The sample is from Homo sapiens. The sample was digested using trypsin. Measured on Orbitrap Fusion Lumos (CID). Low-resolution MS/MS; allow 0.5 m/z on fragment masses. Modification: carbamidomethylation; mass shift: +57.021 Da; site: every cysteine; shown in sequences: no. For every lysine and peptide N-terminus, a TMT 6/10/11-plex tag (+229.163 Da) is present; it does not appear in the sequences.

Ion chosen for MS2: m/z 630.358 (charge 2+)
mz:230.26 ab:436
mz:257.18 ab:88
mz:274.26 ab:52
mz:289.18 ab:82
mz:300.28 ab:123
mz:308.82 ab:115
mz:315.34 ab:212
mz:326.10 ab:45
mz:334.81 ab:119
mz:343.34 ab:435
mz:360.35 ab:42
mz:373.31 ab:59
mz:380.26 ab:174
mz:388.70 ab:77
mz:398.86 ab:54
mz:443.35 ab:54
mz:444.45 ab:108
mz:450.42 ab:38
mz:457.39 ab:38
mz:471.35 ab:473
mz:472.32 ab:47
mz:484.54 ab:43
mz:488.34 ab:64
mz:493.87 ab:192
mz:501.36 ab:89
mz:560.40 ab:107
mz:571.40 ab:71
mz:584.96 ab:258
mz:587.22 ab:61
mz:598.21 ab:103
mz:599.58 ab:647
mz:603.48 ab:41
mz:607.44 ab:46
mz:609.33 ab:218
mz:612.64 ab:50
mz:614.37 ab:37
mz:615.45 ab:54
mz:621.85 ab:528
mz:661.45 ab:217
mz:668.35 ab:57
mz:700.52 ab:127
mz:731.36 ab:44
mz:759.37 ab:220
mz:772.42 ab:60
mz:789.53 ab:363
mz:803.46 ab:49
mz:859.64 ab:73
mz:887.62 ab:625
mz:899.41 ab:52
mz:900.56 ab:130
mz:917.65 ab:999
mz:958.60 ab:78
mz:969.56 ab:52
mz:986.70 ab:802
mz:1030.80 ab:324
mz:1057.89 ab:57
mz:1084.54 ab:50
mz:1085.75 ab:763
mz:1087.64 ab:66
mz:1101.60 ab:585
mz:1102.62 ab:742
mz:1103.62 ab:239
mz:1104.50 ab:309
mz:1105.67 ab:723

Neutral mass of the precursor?
By the relation M = (m/z − 1.00728) × 2, M is 1258.701 Da.

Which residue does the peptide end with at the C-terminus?
Arginine, R.

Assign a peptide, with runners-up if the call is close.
{"LQQCQVVR": 0.99}

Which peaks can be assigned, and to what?
274.26: y2
373.31: y3
501.36: y4
661.45: y5
789.53: y6
917.65: y7
343.34: b1
471.35: b2
599.58: b3
887.62: b5
986.70: b6
1085.75: b7
772.42: y6-NH3
900.56: y7-NH3
969.56: b6-NH3
315.34: a1
443.35: a2
859.64: a5
621.85: precursor-H2O++
472.32: b2 isotope

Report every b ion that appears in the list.
b1, b2, b3, b5, b6 and b7.